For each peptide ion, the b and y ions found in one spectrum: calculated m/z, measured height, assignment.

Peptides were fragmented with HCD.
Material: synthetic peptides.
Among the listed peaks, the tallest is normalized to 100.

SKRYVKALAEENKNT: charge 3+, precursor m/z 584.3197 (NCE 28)
120.066 10 y1
234.108 20 y2
362.203 5 y3
372.235 3 b3
381.735 41 b6++
403.188 1 y7++
417.253 47 b7++
459.730 2 y8++
473.795 78 b8++
476.246 8 y4
509.314 50 b9++
535.299 6 b4
559.296 3 y10++
573.835 27 b10++
605.289 10 y5
634.367 17 b5
638.356 24 b11++
695.378 31 b12++
734.332 19 y6
759.425 100 b13++
762.462 19 b6
805.369 28 y7
816.447 14 b14++
833.499 12 b7
918.453 8 y8
946.583 4 b8
989.490 7 y9
1017.620 3 b9
1146.663 1 b10

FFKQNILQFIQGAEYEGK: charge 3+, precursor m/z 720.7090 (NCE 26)
147.113 6 y1
204.134 14 y2
295.144 3 b2
333.177 3 y3
389.716 11 b6++
441.204 15 y8++
446.258 4 b7++
496.240 9 y4
497.746 5 y9++
510.287 23 b8++
571.280 5 y10++
583.821 34 b9++
625.283 4 y5
640.364 13 b10++
665.341 9 b5
696.320 14 y6
753.341 100 y7
778.425 25 b6
881.400 79 y8
891.509 18 b7
933.491 5 y16++
994.484 35 y9
1019.567 16 b8
1141.552 28 y10
1166.636 20 b9
1269.611 14 y11

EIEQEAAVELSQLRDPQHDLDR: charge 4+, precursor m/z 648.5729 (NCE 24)
175.119 8 y1
243.134 15 b2
328.162 5 y5++
440.717 43 y7++
531.609 8 y13+++
574.624 30 y14+++
576.281 5 y9++
607.646 43 y15+++
629.278 5 b5
631.326 67 y16+++
632.823 5 y10++
655.005 100 y17+++
692.012 27 b18+++
696.853 5 y11++
698.019 65 y18+++
740.369 27 y12++
740.705 27 y19+++
783.719 43 y20+++
796.911 22 y13++
861.432 32 y14++
880.427 5 y7
910.966 15 y15++
946.485 12 y16++
982.003 10 y17++
1046.525 10 y18++

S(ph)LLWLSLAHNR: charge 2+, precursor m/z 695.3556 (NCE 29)
175.119 5 y1
281.090 24 b2
289.162 11 y2
394.174 56 b3
405.733 4 y7++
426.221 18 y3
497.258 27 y4
498.772 37 y8++
555.314 25 y9++
580.253 13 b4
610.342 20 y5
611.856 5 y10++
693.337 2 b5
697.374 96 y6
810.458 97 y7
996.537 100 y8
1109.621 7 y9

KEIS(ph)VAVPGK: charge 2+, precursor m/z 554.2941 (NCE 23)
147.113 4 y1
204.134 4 y2
258.145 2 b2
301.187 100 y3
371.229 4 b3
400.255 8 y4
471.293 6 y5
570.361 3 y6
637.296 1 b5
708.333 5 b6
737.359 3 y7
807.401 53 b7
850.443 3 y8
904.454 2 b8
961.475 5 b9
979.486 4 y9

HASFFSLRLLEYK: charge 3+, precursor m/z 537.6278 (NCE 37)
147.113 51 y1
209.103 100 b2
296.135 6 b3
310.176 56 y2
439.219 5 y3
443.204 8 b4
473.748 15 b8++
530.290 13 b9++
552.303 2 y4
584.840 4 y9++
586.832 14 b10++
590.272 4 b5
651.354 30 b11++
658.374 4 y10++
665.387 3 y5
701.890 11 y11++
732.885 1 b12++
737.409 9 y12++
821.488 4 y6
934.572 5 y7
1021.604 13 y8
1168.672 12 y9
1301.700 5 b11